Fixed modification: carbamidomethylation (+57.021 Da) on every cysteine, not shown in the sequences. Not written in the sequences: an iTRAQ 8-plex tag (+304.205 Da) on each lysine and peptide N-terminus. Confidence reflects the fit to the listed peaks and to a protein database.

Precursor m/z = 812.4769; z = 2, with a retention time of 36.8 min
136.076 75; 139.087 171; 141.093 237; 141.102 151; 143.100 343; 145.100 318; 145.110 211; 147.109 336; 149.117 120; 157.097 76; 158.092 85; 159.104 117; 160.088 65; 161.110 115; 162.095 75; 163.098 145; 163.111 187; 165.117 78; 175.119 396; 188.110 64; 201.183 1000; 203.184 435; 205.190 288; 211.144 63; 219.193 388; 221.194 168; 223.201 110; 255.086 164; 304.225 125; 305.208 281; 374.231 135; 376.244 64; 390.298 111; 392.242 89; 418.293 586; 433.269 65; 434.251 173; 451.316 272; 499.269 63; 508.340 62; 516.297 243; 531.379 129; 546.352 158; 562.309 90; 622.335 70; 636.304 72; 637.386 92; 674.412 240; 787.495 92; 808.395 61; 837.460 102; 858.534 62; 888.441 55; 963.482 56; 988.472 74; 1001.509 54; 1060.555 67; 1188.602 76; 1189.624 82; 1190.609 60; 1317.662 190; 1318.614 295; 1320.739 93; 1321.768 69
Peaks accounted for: a1 at 390.298; b1 at 418.293; y1 at 451.316; b2 at 546.352; y3 at 637.386; b3 at 674.412; b4 at 787.495; y5 at 837.460; b5 at 858.534; y8-NH3 at 1189.624
Sequences that fit:
* IQQIAEGEK, 0.99
Calculated mass: 1622.9453 Da | Explained intensity: 17% | Cleavages seen: 7 of 8 | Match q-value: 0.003 | Species: Homo sapiens | Neutral mass: 1622.939 Da

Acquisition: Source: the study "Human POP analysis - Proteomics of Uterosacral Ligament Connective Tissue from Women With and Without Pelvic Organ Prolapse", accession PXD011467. Derived from Homo sapiens. Sample conditions: material: uterosacral ligament connective tissue. Protein digestion was performed with trypsin. Measurements were performed with Q Exactive as the instrument.